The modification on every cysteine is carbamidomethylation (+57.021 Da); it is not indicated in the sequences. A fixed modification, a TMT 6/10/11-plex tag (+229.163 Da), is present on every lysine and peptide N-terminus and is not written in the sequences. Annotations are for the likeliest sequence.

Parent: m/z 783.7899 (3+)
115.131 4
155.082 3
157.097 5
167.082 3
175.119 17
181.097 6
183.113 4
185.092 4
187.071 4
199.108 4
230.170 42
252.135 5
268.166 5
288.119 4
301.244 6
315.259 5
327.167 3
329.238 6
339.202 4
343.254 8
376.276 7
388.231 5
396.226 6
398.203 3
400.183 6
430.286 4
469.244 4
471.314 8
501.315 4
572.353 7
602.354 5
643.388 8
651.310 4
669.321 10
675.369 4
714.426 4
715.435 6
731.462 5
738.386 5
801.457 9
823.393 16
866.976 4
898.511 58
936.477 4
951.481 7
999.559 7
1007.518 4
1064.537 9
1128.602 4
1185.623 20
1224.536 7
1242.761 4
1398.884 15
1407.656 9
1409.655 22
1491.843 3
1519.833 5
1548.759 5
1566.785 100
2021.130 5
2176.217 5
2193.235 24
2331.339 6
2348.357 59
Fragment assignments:
cleaved tag: 230.17
a1: 301.24
b1: 329.24
y1: 376.28
b2: 430.29
b4: 675.37
y4: 731.46
b11^2+: 866.98
b6: 951.48
y8: 1398.88
a9: 1491.84
b9: 1519.83
y13: 2021.13
Possible identities:
  VTMNFEPNKVNIQK (90%)
PTMs: only the fixed ones
Formula: C97[13C]12H180N23[15N]3O28S
Precursor mass error: -0.7 ppm
Intensity explained: 17%
Bond coverage: 8 of 13
From protein: Integrin alpha-1 (ITGA1, P56199)
Position in protein: 672-685
Organism: Homo sapiens
Observed mass: 2348.348 Da
Residues the ladder does not order: M3-N4, F5-E6, P7-K9, I12-Q13

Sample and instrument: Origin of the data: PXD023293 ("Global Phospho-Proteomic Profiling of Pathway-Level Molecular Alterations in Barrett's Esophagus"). Organism(s): Homo sapiens. Sample conditions: material: esophageal biopsy; multiplexed: Barrett's esophagus, paired adjacent normal and non-Barrett's control biopsies. Proteins were subjected to digestion with trypsin. Instrument of acquisition: Q Exactive HF-X. Where isotope peaks gave a fragment's charge, it was converted to its singly charged m/z.